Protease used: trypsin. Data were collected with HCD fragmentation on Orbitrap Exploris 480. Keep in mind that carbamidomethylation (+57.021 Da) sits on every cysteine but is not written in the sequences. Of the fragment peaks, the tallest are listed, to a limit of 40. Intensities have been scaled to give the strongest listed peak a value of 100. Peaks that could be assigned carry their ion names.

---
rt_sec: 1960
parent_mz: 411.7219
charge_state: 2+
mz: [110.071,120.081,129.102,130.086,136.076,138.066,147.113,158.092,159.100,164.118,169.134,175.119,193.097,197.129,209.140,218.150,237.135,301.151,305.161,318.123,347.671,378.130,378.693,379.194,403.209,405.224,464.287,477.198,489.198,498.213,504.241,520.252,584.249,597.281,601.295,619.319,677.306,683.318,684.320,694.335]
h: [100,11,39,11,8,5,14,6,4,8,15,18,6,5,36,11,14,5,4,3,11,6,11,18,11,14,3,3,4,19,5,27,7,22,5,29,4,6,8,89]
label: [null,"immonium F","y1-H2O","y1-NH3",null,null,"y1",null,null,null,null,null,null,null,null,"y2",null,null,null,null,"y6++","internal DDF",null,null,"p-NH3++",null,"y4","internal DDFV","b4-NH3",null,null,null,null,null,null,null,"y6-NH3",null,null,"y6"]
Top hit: KDDFVAK
Probability correct: 95%
Molecular formula: C37H59N9O12 | Intensity explained: 35% | Cleavages seen: 4 of 6 | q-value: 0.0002 | Observed mass: 821.429 Da | Residues the ladder does not order: F4-V5